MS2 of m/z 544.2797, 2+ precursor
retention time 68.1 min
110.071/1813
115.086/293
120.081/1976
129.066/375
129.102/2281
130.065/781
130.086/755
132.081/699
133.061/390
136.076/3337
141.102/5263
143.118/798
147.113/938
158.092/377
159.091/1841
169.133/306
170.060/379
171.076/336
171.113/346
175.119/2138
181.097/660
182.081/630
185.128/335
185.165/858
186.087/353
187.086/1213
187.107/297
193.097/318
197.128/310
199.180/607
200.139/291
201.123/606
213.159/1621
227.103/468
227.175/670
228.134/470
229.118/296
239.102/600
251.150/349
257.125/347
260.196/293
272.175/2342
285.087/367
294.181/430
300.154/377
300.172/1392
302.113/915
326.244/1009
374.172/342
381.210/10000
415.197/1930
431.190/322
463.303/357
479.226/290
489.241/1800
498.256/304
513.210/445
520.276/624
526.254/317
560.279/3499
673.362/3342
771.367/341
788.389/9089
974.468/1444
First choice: LWDIAGQER
Est. probability: 99%
Next best: none
Error: -0.9 ppm | Bonds covered: 6 of 8 | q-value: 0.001 | Cleavage: one end was not made by the enzyme
Assigned peaks: y1 175.119; y4 489.241; y5 560.279; y6 673.362; y7 788.389; y8 974.468; b2 300.172; b3 415.197; y1-NH3 158.092; y7-NH3 771.367; y8-NH3(2+) 479.226; a2 272.175; internal-AGQ 257.125; internal-DIA 300.154; imm. W 159.091

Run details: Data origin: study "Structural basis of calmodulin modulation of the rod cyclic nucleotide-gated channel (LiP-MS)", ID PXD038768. This sample is of Bos taurus origin. Experimental condition: material: rod outer segment membranes. The proteins were cleaved with trypsin. Instrument and fragmentation method: Orbitrap Exploris 480, HCD.